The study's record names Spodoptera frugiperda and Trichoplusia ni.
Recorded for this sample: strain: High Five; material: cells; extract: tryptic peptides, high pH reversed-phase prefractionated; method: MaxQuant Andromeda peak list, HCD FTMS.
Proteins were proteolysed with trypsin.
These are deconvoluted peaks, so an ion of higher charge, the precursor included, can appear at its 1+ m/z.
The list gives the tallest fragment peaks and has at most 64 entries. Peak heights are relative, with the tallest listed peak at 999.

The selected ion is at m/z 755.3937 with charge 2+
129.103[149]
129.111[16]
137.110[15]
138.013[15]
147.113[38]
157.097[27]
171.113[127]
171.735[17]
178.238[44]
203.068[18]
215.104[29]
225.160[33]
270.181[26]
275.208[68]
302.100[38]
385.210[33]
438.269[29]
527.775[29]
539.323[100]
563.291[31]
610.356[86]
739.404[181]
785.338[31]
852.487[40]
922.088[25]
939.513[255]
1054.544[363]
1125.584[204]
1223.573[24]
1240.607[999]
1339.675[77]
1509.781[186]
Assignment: LGVN(+0.98)ADSIEATYKK - 99%
Modifications: deamidation on N4
Formula: C66H108N16O24
Calculated monoisotopic mass: 1508.7722 Da
Mass error: +0.4 ppm
Cleavages seen: 12 of 13
Organism: Trichoplusia ni
Measured neutral mass: 1508.773 Da
Stretches of unproven order: L1-G2
What each peak is: {"129.103": "y1-H2O+", "147.113": "y1+", "157.097": "internal-GV", "171.113": "b2+", "203.068": "internal-DS", "215.104": "internal-VN(+0.98)", "270.181": "b3+", "275.208": "y2+", "302.100": "internal-N(+0.98)AD", "385.210": "b4+", "438.269": "y3+", "527.775": "y9++", "539.323": "y4+", "563.291": "y10++", "610.356": "y5+", "739.404": "y6+", "852.487": "y7+", "939.513": "y8+", "1054.544": "y9+", "1125.584": "y10+", "1223.573": "y11-NH3+", "1240.607": "y11+", "1339.675": "y12+", "1509.781": "parent+"}